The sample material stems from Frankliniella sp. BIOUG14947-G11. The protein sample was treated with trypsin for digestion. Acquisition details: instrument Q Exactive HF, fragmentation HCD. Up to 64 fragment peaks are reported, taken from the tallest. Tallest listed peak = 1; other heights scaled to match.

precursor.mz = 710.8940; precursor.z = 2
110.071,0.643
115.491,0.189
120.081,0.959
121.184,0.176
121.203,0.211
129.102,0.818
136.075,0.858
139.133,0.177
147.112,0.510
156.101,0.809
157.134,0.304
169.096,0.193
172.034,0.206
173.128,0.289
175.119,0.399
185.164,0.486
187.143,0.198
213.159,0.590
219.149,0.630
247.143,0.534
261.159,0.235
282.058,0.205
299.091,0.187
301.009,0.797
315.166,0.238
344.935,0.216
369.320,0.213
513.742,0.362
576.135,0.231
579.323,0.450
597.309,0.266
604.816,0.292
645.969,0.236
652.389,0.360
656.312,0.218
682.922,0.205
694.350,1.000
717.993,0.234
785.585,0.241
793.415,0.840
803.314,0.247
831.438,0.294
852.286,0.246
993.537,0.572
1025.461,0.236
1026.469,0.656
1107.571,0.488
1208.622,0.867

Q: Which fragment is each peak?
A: 120.081 immonium F | 175.119 y1 | 185.164 a2 | 213.159 b2 | 579.323 y5 | 604.816 y10(2+) | 694.350 y6 | 793.415 y7 | 993.537 y8 | 1107.571 y9 | 1208.622 y10

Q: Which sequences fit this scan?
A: VLTNK[+72.0211]VDSGFLR (probable, 90%)

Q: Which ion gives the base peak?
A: m/z 694.350 = y6; the last 6 residues (DSGFLR), charge 1+.

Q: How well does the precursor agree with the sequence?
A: We calculate m/z 710.8934, so the error is +0.9 ppm.

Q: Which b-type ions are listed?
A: b2.

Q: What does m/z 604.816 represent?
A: Peak m/z 604.816 -> y10(2+): the last 10 residues (TNKVDSGFLR), charge 2+.